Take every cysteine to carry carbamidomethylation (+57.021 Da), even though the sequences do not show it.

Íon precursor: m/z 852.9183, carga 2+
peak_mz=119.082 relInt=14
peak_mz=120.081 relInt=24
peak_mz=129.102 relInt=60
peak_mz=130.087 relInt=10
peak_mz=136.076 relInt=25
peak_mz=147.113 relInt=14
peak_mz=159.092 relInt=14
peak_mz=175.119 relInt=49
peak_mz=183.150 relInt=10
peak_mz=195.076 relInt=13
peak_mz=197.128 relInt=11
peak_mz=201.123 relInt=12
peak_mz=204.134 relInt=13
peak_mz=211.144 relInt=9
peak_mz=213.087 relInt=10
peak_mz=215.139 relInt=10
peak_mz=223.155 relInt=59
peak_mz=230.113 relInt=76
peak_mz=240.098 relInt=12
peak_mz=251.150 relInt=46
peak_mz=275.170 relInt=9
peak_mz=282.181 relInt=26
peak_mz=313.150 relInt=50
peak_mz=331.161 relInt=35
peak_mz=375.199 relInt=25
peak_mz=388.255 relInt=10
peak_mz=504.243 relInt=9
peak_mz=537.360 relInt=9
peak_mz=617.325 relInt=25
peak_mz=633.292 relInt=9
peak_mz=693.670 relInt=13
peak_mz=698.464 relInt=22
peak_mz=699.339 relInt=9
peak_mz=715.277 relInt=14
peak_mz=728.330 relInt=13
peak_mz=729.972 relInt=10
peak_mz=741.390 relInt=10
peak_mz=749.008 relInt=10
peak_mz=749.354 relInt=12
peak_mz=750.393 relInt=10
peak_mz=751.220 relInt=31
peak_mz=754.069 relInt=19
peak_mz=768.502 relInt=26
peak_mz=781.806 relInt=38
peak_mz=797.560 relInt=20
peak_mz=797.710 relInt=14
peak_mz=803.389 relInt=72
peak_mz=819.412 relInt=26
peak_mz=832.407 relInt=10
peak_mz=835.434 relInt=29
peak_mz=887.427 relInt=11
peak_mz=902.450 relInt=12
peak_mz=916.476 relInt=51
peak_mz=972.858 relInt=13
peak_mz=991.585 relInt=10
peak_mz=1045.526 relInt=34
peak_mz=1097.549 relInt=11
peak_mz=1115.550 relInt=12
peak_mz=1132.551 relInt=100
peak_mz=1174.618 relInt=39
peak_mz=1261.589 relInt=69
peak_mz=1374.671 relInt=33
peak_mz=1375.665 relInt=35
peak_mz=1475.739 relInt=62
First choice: TQTLESELGELEAER
How sure: firm, 99%
Molecular formula: C70H117N19O30
Calculated mass: 1703.8214 Da
Share of listed intensity explained: 48%
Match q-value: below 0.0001
Source protein: Protein Daple (CCDC88C, Q9P219)
Protein's organism: Homo sapiens
Neutral mass: 1703.822 Da
Residues whose order the peaks leave open: T1-Q2, G9-E10, A13-E14
Peak labels: y1 at 175.119, internal TL-H2O at 197.128, b2-NH3 at 213.087, internal TL at 215.139, b2 at 230.113, b3-H2O at 313.150, b3 at 331.161, y3 at 375.199, y4 at 504.243, y5 at 617.325, y7 at 803.389, b8 at 902.450, y8 at 916.476, y9 at 1045.526, y10 at 1132.551, y11 at 1261.589, y12 at 1374.671, y12 M+1 at 1375.665, y13 at 1475.739

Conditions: organism=Homo sapiens. The peptides come from proteins digested with trypsin. Spectra from Q Exactive HF, fragmentation method HCD.